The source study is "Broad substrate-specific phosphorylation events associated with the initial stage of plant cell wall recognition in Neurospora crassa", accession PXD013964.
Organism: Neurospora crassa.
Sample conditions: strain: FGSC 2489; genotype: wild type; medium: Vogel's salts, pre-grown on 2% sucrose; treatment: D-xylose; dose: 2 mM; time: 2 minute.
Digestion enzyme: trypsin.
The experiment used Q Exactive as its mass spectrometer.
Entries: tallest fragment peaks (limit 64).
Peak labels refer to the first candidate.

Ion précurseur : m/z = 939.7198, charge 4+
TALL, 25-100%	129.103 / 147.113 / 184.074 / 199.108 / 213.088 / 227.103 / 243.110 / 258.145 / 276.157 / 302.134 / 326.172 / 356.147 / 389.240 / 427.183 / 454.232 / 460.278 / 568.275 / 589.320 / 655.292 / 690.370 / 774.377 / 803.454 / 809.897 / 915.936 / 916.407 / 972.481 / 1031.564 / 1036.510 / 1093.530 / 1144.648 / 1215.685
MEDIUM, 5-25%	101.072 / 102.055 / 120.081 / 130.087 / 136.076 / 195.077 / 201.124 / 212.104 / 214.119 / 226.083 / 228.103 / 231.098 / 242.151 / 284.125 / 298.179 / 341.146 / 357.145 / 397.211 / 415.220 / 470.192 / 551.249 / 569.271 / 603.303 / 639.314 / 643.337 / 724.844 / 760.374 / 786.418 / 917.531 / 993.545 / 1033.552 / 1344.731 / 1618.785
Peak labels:
mz,ion
101.072,Q immonium
102.055,E immonium
129.103,b2++
130.087,y1-NH3
136.076,Y immonium
147.113,y1
199.108,internal PE-CO
212.104,internal NP
213.088,internal PD
214.119,internal NV
227.103,internal PE
231.098,internal TE
242.151,internal IQ
243.110,internal QN
258.145,y2-H2O
276.157,y2
284.125,internal APD
302.134,internal TEA
326.172,internal PDI
341.146,internal NPE
356.147,internal PEE
389.240,y3
397.211,internal APDI
415.220,internal ITEA
427.183,internal PEEA
454.232,internal PDIQ
460.278,y4
470.192,internal NPEE
568.275,internal PDIQN
589.320,y5
603.303,b12++
655.292,internal PEEALD
690.370,y6
724.844,b15++
774.377,b16++
803.454,y7
809.897,b17++
915.936,b19++
972.481,b20++
1031.564,y9
1033.552,b10
1036.510,b21++
1093.530,b22++
1144.648,y10
1215.685,y11
1344.731,y12
1618.785,b17
Match: KKYGQSAGNVGDEGGVAPDIQNPEEALDLITEAIEK
Confidence: very high, 99%
Other contenders: nothing close
Monoisotopic mass: 3754.8537 Da
Mass error: -1.0 ppm
Intensity explained: 83%
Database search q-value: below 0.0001
Protein: Enolase (emp-7, Q7RV85)
Residues: 199-234
Species: Neurospora crassa
Order taken from the database: Y3-V10, G11-D12, E13-G15, P18-D19, P23-E24, D28-L29